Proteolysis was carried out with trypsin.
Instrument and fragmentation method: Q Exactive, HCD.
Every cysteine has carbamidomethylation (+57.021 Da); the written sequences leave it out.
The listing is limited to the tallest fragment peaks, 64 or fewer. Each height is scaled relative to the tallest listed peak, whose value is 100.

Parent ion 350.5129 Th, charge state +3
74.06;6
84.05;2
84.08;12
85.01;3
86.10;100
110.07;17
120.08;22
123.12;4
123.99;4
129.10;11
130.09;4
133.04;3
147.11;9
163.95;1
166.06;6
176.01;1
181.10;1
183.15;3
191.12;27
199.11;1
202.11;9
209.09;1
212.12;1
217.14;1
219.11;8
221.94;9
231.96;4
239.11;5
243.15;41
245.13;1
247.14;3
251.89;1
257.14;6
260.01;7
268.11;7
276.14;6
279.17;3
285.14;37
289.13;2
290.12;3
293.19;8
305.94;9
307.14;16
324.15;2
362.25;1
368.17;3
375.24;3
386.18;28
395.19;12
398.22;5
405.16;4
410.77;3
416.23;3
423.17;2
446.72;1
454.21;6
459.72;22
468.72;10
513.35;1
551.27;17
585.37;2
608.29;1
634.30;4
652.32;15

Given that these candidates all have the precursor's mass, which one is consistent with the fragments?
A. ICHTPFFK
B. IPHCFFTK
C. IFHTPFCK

C. The b and y ion matches total 3 for A, 3 for B and 10 for C.

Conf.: 0.99
Annotated peaks:
- 147.11: y(1)+
- 74.06: y(1)++
- 307.14: y(2)+
- 454.21: y(3)+
- 551.27: y(4)+
- 276.14: y(4)++
- 652.32: y(5)+
- 395.19: y(6)++
- 468.72: y(7)++
- 398.22: b(3)+
- 129.10: y(1)-H2O+
- 130.09: y(1)-NH3+
- 289.13: y(2)-H2O+
- 290.12: y(2)-NH3+
- 634.30: y(5)-H2O+
- 386.18: y(6)-H2O++
- 459.72: y(7)-H2O++
- 243.15: b(2)-H2O+
- 181.10: TP-H2O internal
- 199.11: TP internal
- 217.14: PF-CO internal
- 239.11: HT internal
- 245.13: PF internal
- 257.14: FH-CO internal
- 285.14: FH internal
- 405.16: PFC internal
- 84.08: Imm-K-NH3
- 86.10: Imm-L/I
- 110.07: Imm-H
- 120.08: Imm-F
- 133.04: Imm-C(cam)